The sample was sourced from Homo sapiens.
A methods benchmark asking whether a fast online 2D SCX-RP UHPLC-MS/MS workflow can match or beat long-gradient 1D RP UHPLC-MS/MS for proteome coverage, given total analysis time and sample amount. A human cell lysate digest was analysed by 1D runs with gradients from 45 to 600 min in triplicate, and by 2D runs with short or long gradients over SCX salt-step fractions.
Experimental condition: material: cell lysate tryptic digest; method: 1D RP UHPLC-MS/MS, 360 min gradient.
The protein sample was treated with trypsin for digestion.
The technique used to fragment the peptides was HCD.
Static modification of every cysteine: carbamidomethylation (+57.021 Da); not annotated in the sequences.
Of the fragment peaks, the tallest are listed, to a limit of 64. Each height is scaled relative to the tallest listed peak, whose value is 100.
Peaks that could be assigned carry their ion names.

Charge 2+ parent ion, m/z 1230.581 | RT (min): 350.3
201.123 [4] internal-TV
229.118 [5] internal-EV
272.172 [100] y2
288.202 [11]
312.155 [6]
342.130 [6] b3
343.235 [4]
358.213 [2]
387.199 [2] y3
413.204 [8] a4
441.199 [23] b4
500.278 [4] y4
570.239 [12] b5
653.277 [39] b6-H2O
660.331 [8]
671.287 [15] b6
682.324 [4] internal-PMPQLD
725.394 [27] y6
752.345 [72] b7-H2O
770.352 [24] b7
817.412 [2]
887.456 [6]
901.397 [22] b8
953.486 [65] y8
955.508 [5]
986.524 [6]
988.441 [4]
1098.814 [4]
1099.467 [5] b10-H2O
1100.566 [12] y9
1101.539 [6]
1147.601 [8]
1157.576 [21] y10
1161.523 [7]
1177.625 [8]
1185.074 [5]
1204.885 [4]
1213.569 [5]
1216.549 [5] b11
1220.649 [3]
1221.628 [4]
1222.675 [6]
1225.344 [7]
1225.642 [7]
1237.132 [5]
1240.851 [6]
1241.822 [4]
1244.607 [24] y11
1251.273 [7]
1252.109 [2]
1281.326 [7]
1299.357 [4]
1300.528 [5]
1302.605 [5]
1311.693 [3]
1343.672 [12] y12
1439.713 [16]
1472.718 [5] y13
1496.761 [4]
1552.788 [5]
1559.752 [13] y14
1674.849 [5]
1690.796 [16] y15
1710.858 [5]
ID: (-17.03)-QTEVETVMSEVSGFPMPQLDPR
Confidence: 0.99
Formula: C106H166N26O37S2 | Theoretical neutral mass: 2459.1349 Da | Explained intensity: 72% | Bonds covered: 16 of 21 | From protein: Bystin (BYSL, Q13895) | Species: Homo sapiens | Observed mass: 2459.147 Da | Residues the ladder does not order: Q1-E3, P15-M16, P17-Q18, P21-R22